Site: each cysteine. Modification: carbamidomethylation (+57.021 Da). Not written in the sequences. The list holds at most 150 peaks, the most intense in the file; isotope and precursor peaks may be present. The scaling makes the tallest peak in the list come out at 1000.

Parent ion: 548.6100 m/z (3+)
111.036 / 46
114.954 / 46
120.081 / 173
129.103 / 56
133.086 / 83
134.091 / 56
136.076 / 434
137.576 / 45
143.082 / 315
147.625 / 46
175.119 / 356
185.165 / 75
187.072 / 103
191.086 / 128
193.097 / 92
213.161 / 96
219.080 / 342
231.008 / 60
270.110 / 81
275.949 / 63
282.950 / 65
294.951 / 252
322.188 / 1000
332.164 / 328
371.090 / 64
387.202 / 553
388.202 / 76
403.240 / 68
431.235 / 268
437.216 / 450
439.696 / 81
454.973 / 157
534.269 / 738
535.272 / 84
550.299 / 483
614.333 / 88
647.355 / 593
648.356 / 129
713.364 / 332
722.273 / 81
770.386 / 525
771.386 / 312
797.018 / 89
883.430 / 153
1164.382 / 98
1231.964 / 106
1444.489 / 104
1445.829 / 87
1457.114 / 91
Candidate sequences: {"SMLVISGGEGYIDFR": "99%"}
PTMs: none | Theoretical neutral mass: 1642.8025 Da | Error: +3.4 ppm | From protein: C-Jun-amino-terminal kinase-interacting protein 4 (SPAG9, O60271) | Protein's organism: Homo sapiens
Identified fragments: 322.188 = y2+, 770.386 = y6+, 550.299 = y4+, 437.216 = y3+, 136.076 = Imm-Y, 175.119 = y1+, 219.080 = b2+, 713.364 = y5+, 332.164 = b3+, 771.386 = y6+ isotope, 431.235 = b4+, 120.081 = Imm-F, 191.086 = a2+, 187.072 = internal GE, 213.161 = internal LV, 185.165 = internal LV-CO, 403.240 = a4+

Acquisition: The sample under study is from Homo sapiens. Peptides were produced with trypsin as the protease. Fragmentation: HCD.